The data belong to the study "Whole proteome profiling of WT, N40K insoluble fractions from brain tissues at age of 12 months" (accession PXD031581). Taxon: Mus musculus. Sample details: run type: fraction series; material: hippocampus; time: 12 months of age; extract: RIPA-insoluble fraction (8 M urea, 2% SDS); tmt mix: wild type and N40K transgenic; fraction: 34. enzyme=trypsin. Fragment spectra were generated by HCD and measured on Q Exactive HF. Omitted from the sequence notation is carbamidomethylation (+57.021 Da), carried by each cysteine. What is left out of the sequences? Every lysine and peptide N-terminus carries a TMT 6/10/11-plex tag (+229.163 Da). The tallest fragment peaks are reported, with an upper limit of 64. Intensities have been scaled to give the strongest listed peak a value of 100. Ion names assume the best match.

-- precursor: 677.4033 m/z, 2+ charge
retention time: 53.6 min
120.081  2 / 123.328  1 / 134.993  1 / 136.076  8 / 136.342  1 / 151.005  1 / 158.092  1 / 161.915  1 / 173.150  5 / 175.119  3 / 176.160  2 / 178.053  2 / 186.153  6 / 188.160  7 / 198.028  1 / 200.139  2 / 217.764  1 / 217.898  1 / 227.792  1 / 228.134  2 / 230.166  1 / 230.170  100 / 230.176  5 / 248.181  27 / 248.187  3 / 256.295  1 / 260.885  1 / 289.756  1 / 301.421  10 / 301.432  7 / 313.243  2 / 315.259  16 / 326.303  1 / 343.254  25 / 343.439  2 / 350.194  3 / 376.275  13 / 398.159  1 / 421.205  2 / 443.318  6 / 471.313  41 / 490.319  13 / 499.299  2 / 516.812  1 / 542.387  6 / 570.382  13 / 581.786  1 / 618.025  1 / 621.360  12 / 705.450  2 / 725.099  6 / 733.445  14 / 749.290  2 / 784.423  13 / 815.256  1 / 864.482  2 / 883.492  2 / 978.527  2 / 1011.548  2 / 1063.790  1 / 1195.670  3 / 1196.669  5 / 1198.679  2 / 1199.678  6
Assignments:
mz,ion
376.275,y1 +K
490.319,y2 +N
621.360,y3 +M
784.423,y4 +Y
883.492,y5 +V
1011.548,y6 +Q
343.254,b1 +L
471.313,b2 +Q
570.382,b3 +V
733.445,b4 +Y
864.482,b5 +M
978.527,b6 +N
315.259,a1
443.318,a2
542.387,a3
705.450,a4
200.139,int QV-CO
228.134,int QV
136.076,immonium Y
230.170,cleaved tag
Call: LQVYMNK
Confidence: 99%
Modifications: only the fixed ones
Chemical formula: C56[13C]8H106N12[15N]2O15S
Calculated mass: 1352.7892 Da
Error: +2.1 ppm
Explained intensity: 67%
Bond coverage: 6 of 6
Protein's organism: Mus musculus
Residues whose order the peaks leave open: none